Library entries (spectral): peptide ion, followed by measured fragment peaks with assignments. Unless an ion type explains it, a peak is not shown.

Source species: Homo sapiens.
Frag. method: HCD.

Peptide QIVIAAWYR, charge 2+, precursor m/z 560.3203
101.071 = 1043 a1
136.075 = 3289 immonium Y
159.093 = 1617 immonium W
175.119 = 2690 y1
185.165 = 2003 internal IV-CO
213.160 = 867 internal IV
214.155 = 6108 a2
224.139 = 4324 b2-H2O
242.150 = 3013 b2
323.207 = 1163 b3-H2O
324.190 = 918 b3-NH3
338.182 = 687 y2
341.215 = 767 b3
436.288 = 863 b4-H2O
437.277 = 849 b4-NH3
507.236 = 577 y3-NH3
524.261 = 1125 y3
551.312 = 3247 precursor-H2O++
551.810 = 3274 precursor-NH3++
595.297 = 3123 y4
666.335 = 7935 y5
779.421 = 6411 y6
878.484 = 10000 y7
Match probability: 0.99

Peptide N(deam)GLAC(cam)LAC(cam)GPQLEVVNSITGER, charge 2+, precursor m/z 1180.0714
175.118 = 802 y1
345.158 = 2461 internal LAC(cam)
357.177 = 1001 b4
361.185 = 1727 y3
462.230 = 3340 y4
489.208 = 626 a5
517.207 = 3831 b5
575.312 = 654 y5
630.294 = 1208 b6
662.348 = 1732 y6
673.332 = 743 a7
683.315 = 815 b7-H2O
701.328 = 2844 b7
776.387 = 3718 y7
861.357 = 800 b8
875.453 = 4434 y8
974.518 = 2700 y9
1103.571 = 4451 y10
1216.666 = 1884 y11
1256.570 = 765 b12
1441.761 = 7520 y13
1481.764 = 754 y14-NH3
1498.778 = 9580 y14
1641.781 = 778 y15-NH3
1658.820 = 10000 y15
1729.848 = 7363 y16
1842.927 = 2296 y17
Match probability: 0.99

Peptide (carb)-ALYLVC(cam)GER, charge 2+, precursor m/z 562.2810
102.055 = 544 immonium E
112.087 = 242 immonium R-NH3
115.050 = 2325 b1
133.043 = 430 immonium C(cam)
136.076 = 10000 immonium Y
158.092 = 407 y1-NH3
175.119 = 2751 y1
185.165 = 412 internal LV-CO
200.139 = 1427 a2
213.159 = 243 internal LV
218.060 = 202 internal C(cam)G
228.134 = 8633 b2
249.159 = 3115 internal LY-CO
260.106 = 309 internal VC(cam)
277.154 = 1716 internal LY
287.136 = 141 y2-NH3
304.162 = 219 y2
344.156 = 352 y3-NH3
347.101 = 418 internal C(cam)GE
361.183 = 1437 y3
363.203 = 661 a3
373.192 = 199 internal LVC(cam)
376.222 = 146 internal YLV
390.237 = 222 internal LYL
391.197 = 3162 b3
504.188 = 1006 y4-NH3
504.280 = 522 b4
521.213 = 4465 y4
603.256 = 340 y5-NH3
620.282 = 8257 y5
716.341 = 303 y6-NH3
733.365 = 7505 y6
879.406 = 161 y7-NH3
896.429 = 5088 y7
1009.512 = 812 y8
Match probability: 0.99

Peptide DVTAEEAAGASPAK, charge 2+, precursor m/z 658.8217
101.071 = 359 internal AG-CO
102.055 = 455 immonium E
129.065 = 165 internal AG
129.102 = 1238 y1-H2O
130.086 = 455 y1-NH3
141.102 = 676 internal PA-CO
145.097 = 2018 internal TA-CO
147.112 = 1393 y1
155.081 = 591 internal TA-H2O
157.097 = 290 internal SP-CO
159.076 = 273 internal AS
169.097 = 1255 internal PA
173.092 = 2898 internal TA
185.092 = 505 internal SP
187.107 = 10000 a2
200.103 = 195 internal AAG
200.139 = 326 y2-H2O
201.087 = 1025 internal AE
201.124 = 276 y2-NH3
215.102 = 3818 b2
218.149 = 811 y2
231.098 = 184 internal EE-CO
238.118 = 484 internal ASP-H2O
241.081 = 314 internal EE-H2O
256.128 = 579 internal ASP
259.092 = 581 internal EE
272.124 = 318 internal EAA
284.123 = 379 internal TAE-H2O
287.135 = 228 internal AGAS
297.192 = 533 y3-H2O
298.139 = 3577 b3-H2O
302.134 = 1026 internal TAE
312.117 = 585 internal AEE-H2O
315.202 = 6577 y3
316.150 = 1658 b3
330.129 = 819 internal AEE
369.177 = 1454 b4-H2O
384.224 = 503 y4-H2O
387.187 = 348 b4
401.167 = 194 internal AEEA
402.234 = 3447 y4
431.175 = 410 internal TAEE
473.273 = 516 y5
498.219 = 204 b5-H2O
512.284 = 241 y6-H2O
516.231 = 232 b5
530.293 = 2898 y6
583.318 = 189 y7-H2O
601.330 = 2517 y7
654.351 = 189 y8-H2O
672.367 = 2678 y8
783.400 = 560 y9-H2O
801.409 = 2343 y9
912.439 = 609 y10-H2O
930.452 = 2556 y10
1001.487 = 1512 y11
1084.526 = 214 y12-H2O
1102.532 = 1140 y12
Match probability: 0.99